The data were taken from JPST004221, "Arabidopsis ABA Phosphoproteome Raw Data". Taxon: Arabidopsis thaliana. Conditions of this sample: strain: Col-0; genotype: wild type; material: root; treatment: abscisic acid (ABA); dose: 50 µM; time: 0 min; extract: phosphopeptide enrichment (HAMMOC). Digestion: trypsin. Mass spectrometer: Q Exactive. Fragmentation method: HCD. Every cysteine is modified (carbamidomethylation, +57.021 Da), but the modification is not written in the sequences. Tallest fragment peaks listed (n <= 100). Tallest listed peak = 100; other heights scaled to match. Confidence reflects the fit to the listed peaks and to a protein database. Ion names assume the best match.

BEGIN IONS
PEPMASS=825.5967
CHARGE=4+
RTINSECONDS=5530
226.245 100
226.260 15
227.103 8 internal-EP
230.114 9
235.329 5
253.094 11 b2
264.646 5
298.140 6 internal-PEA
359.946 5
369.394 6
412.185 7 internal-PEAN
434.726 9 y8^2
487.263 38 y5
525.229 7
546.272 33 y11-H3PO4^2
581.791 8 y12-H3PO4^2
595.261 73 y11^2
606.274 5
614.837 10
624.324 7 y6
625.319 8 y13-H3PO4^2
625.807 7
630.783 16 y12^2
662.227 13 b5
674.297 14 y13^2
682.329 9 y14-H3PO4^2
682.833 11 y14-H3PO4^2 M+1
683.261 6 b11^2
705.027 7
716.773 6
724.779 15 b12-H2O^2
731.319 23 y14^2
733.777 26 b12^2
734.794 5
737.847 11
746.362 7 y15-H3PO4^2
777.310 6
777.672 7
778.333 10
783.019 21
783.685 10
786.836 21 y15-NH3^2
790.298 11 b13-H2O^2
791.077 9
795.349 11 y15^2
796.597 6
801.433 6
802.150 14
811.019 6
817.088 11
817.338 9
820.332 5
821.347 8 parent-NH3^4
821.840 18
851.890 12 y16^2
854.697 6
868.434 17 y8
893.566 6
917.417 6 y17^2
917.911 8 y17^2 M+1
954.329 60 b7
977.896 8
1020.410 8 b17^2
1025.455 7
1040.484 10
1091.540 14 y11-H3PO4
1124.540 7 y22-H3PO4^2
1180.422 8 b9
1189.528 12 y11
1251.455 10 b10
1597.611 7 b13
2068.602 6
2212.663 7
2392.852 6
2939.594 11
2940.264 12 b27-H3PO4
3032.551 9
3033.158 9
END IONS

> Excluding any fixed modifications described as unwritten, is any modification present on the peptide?
Yes, it has phosphorylation on S21.

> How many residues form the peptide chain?
29 residues in total.

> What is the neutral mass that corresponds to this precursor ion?
3298.358 Da; that is (m/z − 1.00728) times 4.

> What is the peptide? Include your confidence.
DHYDMYEPEANTMLQNSAPGS[+79.9663]PFHPAGSR
Reliability: 0.99